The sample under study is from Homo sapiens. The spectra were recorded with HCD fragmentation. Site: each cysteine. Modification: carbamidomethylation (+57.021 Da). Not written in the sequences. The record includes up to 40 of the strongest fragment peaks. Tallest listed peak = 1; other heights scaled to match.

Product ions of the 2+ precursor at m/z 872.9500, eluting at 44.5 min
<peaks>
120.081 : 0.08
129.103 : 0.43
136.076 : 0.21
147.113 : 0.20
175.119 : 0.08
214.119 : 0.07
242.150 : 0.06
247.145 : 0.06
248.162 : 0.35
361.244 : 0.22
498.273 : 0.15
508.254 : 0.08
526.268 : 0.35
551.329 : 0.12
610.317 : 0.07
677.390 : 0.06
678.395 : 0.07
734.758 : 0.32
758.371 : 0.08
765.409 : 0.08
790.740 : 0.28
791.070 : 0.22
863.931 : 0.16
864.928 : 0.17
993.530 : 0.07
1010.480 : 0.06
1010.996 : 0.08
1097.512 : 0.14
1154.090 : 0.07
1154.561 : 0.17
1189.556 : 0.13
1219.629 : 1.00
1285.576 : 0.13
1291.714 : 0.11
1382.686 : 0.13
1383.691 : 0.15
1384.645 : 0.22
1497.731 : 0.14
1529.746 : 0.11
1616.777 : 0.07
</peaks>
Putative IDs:
* KSFYPEEVSSMVLTK, confident
Mods: none | Formula: C79H125N17O25S | Monoisotopic mass: 1743.8753 Da | Share of listed intensity explained: 66% | Organism: Homo sapiens | Observed mass: 1743.885 Da | Stretches of unproven order: P5-E6, E7-V8, S10-M11
Labelled peaks: 120.081 [immonium F]; 129.103 [y1-H2O]; 136.076 [immonium Y]; 147.113 [y1]; 248.162 [y2]; 361.244 [y3]; 498.273 [a4]; 508.254 [b4-H2O]; 526.268 [b4]; 610.317 [y11^2+]; 678.395 [y6]; 765.409 [y7]; 863.931 [prec-H2O^2+]; 993.530 [y9]; 1219.629 [y11]; 1285.576 [b11]; 1382.686 [y12]; 1383.691 [y12 isotope]; 1384.645 [b12]; 1497.731 [b13]; 1529.746 [y13]; 1616.777 [y14]